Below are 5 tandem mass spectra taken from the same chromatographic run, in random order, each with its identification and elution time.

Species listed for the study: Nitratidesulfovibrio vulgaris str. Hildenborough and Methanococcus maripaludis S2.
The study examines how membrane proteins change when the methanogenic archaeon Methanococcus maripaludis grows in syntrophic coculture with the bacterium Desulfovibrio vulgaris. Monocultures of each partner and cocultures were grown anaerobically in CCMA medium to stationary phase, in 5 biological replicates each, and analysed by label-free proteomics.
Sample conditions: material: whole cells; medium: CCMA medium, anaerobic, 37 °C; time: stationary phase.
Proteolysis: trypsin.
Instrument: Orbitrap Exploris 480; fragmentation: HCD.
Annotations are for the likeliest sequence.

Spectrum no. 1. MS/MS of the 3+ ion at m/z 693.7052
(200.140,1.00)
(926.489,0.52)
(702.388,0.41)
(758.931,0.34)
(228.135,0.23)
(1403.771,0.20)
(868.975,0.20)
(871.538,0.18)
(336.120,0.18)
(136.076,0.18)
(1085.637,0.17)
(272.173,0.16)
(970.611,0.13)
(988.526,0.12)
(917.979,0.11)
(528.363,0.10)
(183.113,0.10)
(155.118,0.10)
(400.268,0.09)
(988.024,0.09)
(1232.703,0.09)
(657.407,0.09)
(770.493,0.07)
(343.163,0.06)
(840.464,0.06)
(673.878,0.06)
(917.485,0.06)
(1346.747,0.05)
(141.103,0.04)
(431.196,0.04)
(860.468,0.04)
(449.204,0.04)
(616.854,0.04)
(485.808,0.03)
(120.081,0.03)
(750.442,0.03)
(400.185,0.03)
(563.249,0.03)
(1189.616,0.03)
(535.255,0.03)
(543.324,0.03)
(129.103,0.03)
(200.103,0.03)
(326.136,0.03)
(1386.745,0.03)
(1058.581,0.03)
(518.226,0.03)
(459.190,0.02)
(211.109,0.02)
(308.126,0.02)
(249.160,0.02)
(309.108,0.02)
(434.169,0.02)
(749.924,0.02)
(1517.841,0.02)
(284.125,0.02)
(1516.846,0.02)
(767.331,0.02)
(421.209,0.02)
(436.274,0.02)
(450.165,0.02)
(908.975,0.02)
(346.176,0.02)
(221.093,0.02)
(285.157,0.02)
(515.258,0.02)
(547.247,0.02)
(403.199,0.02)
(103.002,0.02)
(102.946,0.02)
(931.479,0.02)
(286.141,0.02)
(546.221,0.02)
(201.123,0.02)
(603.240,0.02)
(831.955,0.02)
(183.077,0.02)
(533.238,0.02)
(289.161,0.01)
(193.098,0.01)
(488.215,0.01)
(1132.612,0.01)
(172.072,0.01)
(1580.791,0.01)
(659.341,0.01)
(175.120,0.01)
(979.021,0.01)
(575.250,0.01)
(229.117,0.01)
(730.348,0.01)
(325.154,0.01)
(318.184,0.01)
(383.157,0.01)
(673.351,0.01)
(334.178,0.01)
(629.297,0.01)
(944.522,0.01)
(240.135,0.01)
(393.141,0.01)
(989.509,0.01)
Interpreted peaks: 175.120 is y1 | 272.173 is y2 | 400.268 is y3 | 528.363 is y4 | 657.407 is y5 | 770.493 is y6 | 871.538 is y7 | 436.274 is y7 2+ | 970.611 is y8 | 485.808 is y8 2+ | 1085.637 is y9 | 543.324 is y9 2+ | 1232.703 is y10 | 616.854 is y10 2+ | 1346.747 is y11 | 673.878 is y11 2+ | 1403.771 is y12 | 702.388 is y12 2+ | 1516.846 is y13 | 758.931 is y13 2+ | 840.464 is y14 2+ | 868.975 is y15 2+ | 926.489 is y16 2+ | 228.135 is b2 | 343.163 is b3 | 400.185 is b4 | 563.249 is b5 | 1386.745 is y12-NH3 | 749.924 is y13-H2O 2+ | 831.955 is y14-NH3 2+ | 860.468 is y15-NH3 2+ | 917.485 is y16-H2O 2+ | 917.979 is y16-NH3 2+ | 211.109 is b2-NH3 | 325.154 is b3-H2O | 326.136 is b3-NH3 | 383.157 is b4-NH3 | 546.221 is b5-NH3 | 200.140 is a2 | 535.255 is a5 | 172.072 is internal-GN | 183.113 is internal-VT-H2O | 193.098 is internal-GY-CO | 201.123 is internal-VT | 221.093 is internal-GY | 285.157 is internal-IGN | 286.141 is internal-IDG | 334.178 is internal-GYI | 336.120 is internal-DGY | 434.169 is internal-GNFD | 449.204 is internal-IDGY | 120.081 is imm F | 136.076 is imm Y | 1517.841 is y13 isotope
Candidate: NIDGYIGNFDVTLEKKPR
How sure: high
Elution time: 29.2 minutes

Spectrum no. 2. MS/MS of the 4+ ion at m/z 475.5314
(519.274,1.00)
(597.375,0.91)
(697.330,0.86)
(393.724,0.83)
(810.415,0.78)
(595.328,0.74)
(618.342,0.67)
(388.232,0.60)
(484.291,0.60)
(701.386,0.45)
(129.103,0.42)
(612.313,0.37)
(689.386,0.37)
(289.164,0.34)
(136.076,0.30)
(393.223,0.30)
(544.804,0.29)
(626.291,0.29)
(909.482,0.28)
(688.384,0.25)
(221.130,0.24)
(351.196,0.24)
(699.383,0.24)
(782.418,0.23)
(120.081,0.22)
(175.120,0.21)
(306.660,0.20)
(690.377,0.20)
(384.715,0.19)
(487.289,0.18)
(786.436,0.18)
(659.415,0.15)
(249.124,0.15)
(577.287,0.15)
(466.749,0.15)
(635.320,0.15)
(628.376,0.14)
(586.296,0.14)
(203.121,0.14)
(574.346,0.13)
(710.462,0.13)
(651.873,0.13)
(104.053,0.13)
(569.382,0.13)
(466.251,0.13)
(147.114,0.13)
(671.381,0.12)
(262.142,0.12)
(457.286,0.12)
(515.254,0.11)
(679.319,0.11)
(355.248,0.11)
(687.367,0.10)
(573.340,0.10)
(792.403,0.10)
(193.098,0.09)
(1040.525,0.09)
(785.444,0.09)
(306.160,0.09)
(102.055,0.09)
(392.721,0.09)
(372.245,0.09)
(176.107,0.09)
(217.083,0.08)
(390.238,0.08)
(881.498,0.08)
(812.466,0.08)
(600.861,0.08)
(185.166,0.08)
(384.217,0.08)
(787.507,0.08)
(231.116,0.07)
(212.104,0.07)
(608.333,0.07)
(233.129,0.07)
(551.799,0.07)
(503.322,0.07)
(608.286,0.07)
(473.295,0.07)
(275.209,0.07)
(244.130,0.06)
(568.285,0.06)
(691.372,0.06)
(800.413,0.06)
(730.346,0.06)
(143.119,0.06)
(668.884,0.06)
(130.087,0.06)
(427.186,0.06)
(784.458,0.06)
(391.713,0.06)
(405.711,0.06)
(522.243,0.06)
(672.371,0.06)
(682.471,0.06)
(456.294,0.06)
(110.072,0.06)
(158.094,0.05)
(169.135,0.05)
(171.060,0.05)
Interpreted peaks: 147.114 is y1 | 262.142 is y2 | 390.238 is y3 | 503.322 is y4 | 659.415 is y6 | 787.507 is y7 | 487.289 is y9 2+ | 544.804 is y10 2+ | 595.328 is y11 2+ | 651.873 is y12 2+ | 355.248 is b3 | 484.291 is b4 | 597.375 is b5 | 710.462 is b6 | 129.103 is y1-H2O | 130.087 is y1-NH3 | 244.130 is y2-H2O | 120.081 is b2-NH3 2+ | 690.377 is b13-NH3 2+ | 456.294 is a4 | 569.382 is a5 | 102.055 is imm E
Candidate: RVVELITDADKGVIKDK
How sure: high
Elution time: 20.2 minutes

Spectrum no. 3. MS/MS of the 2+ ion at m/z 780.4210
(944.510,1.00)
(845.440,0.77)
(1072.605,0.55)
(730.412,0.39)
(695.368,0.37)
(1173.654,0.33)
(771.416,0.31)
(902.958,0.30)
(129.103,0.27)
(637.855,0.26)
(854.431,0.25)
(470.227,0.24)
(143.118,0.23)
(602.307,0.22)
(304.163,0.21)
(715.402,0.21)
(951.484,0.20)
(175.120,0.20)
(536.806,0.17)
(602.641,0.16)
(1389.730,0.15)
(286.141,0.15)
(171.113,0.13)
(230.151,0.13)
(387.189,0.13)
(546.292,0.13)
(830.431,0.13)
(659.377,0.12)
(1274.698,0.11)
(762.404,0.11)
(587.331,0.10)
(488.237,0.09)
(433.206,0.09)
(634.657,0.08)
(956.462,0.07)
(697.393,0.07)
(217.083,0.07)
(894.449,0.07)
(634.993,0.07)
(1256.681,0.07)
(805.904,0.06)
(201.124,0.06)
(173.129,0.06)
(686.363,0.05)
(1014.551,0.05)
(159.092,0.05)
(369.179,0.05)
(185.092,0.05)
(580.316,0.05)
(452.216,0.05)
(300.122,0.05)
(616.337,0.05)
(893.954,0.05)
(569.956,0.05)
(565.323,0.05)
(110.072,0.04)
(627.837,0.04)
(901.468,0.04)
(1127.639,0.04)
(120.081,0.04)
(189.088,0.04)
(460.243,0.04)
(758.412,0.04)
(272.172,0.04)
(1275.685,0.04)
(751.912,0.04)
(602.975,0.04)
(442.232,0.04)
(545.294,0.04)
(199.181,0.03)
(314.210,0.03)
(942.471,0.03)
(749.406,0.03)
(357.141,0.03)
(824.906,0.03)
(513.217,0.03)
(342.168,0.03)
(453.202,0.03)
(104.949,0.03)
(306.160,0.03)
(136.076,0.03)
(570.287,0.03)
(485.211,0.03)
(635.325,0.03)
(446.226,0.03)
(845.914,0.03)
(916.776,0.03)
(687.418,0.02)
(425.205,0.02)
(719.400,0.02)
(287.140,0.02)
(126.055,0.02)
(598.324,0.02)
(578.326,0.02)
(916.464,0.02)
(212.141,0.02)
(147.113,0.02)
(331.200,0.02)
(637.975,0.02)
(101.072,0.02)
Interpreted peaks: 175.120 is y1 | 304.163 is y2 | 433.206 is y3 | 546.292 is y4 | 659.377 is y5 | 730.412 is y6 | 845.440 is y7 | 944.510 is y8 | 1072.605 is y9 | 536.806 is y9 2+ | 1173.654 is y10 | 587.331 is y10 2+ | 1274.698 is y11 | 637.855 is y11 2+ | 1389.730 is y12 | 695.368 is y12 2+ | 751.912 is y13 2+ | 171.113 is b2 | 286.141 is b3 | 387.189 is b4 | 488.237 is b5 | 616.337 is b6 | 715.402 is b7 | 830.431 is b8 | 901.468 is b9 | 1014.551 is b10 | 1127.639 is b11 | 1256.681 is b12 | 287.140 is y2-NH3 | 578.326 is y10-H2O 2+ | 686.363 is y12-H2O 2+ | 369.179 is b4-H2O | 470.227 is b5-H2O | 598.324 is b6-H2O | 697.393 is b7-H2O | 442.232 is b9-H2O 2+ | 143.118 is a2 | 460.243 is a5 | 771.416 is parent-H2O 2+ | 189.088 is internal-DT-CO | 212.141 is internal-TK-H2O | 217.083 is internal-DT | 230.151 is internal-TK | 331.200 is internal-TTK | 446.226 is internal-DTTK
Candidate: GIDTTKVDALLEER
How sure: high
Elution time: 29.2 minutes

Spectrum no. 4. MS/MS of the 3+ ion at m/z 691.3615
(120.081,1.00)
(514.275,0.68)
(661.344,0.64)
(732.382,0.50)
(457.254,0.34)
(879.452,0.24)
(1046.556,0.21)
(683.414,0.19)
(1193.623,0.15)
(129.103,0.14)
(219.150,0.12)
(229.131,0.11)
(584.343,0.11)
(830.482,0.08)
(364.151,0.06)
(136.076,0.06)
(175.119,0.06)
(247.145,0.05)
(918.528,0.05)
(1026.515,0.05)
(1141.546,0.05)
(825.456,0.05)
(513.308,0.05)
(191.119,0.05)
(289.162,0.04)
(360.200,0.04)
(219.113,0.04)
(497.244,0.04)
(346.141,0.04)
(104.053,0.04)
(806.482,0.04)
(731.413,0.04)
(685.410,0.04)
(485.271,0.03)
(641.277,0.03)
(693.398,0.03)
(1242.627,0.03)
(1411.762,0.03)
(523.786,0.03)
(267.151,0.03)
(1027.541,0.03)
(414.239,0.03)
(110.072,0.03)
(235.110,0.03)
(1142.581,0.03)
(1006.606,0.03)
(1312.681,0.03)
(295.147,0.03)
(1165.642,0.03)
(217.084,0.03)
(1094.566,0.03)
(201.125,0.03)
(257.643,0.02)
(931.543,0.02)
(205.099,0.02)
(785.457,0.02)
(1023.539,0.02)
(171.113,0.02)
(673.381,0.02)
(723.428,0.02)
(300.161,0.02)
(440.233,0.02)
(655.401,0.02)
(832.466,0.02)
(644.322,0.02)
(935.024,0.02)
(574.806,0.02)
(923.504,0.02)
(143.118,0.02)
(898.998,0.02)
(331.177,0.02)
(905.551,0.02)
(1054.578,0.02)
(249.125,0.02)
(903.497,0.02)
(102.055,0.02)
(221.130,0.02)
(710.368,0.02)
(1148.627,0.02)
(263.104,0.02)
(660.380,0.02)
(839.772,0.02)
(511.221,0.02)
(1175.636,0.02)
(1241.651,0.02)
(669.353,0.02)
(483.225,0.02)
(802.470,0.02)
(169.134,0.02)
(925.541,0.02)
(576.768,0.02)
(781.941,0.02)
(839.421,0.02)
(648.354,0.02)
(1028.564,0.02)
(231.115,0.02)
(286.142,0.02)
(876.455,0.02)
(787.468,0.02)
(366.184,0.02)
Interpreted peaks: 175.119 is y1 | 289.162 is y3 | 360.200 is y4 | 457.254 is y5 | 229.131 is y5 2+ | 514.275 is y6 | 257.643 is y6 2+ | 661.344 is y7 | 331.177 is y7 2+ | 732.382 is y8 | 879.452 is y9 | 440.233 is y9 2+ | 1026.515 is y10 | 1141.546 is y11 | 171.113 is b2 | 485.271 is b5 | 584.343 is b6 | 683.414 is b7 | 830.482 is b8 | 1046.556 is b10 | 523.786 is b10 2+ | 1193.623 is b11 | 497.244 is y6-NH3 | 249.125 is y6-NH3 2+ | 644.322 is y7-NH3 | 143.118 is a2 | 191.119 is internal-FA-CO | 205.099 is internal-FG | 217.084 is internal-TD | 219.113 is internal-FA | 219.150 is internal-VF-CO | 235.110 is internal-DF-CO | 247.145 is internal-VF | 263.104 is internal-DF | 267.151 is internal-FF-CO | 286.142 is internal-GEV | 295.147 is internal-FF | 346.141 is internal-FTD-H2O | 364.151 is internal-FTD | 366.184 is internal-FFA | 414.239 is internal-KGEV | 511.221 is internal-FTDF | 102.055 is imm E | 120.081 is imm F
Candidate: GLKGEVVFTDFFAFGPAGGR
How sure: high
Elution time: 43.6 minutes

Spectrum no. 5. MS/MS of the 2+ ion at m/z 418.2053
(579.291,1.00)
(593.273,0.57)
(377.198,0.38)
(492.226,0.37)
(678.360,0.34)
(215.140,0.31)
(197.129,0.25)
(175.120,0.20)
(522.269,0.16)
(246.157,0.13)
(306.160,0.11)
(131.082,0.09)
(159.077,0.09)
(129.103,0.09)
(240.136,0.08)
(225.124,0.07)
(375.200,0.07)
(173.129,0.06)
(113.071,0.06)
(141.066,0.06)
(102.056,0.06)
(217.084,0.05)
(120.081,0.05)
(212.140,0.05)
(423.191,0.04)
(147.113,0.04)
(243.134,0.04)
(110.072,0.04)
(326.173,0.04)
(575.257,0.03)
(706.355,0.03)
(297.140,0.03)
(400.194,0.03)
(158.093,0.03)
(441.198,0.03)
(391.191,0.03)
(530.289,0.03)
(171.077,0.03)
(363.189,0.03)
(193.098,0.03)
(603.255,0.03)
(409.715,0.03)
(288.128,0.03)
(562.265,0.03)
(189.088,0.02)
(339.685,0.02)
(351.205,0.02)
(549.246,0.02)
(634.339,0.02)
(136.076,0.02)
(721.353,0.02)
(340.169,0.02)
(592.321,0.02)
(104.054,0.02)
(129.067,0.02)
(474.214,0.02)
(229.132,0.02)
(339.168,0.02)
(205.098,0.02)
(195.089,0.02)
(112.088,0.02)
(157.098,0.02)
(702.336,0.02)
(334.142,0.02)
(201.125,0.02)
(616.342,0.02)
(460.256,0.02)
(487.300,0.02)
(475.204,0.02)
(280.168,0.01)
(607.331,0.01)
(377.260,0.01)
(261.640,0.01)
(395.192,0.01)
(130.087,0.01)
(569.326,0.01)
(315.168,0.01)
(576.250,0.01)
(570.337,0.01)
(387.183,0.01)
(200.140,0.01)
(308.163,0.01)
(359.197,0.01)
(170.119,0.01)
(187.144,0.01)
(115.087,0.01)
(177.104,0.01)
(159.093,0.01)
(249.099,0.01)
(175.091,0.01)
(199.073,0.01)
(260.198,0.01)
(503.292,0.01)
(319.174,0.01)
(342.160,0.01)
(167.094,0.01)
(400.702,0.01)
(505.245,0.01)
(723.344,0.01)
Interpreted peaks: 175.120 is y1 | 306.160 is y2 | 377.198 is y3 | 492.226 is y4 | 593.273 is y5 | 297.140 is y5 2+ | 706.355 is y6 | 243.134 is b2 | 158.093 is y1-NH3 | 474.214 is y4-H2O | 475.204 is y4-NH3 | 575.257 is y5-H2O | 576.250 is y5-NH3 | 225.124 is b2-H2O | 326.173 is b3-H2O | 441.198 is b4-H2O | 102.056 is a1 | 215.140 is a2 | 104.054 is imm M | 112.088 is imm R-NH3
Candidate: ELTDAMR
How sure: high
Probable co-eluting peptide: GTVGFEAR, charge 2, m/z 418.72; its peaks: 159.077 is b2 | 246.157 is y2 | 315.168 is b4 | 375.200 is y3 | 522.269 is y4 | 579.291 is y5 | 678.360 is y6
Elution time: 13.9 minutes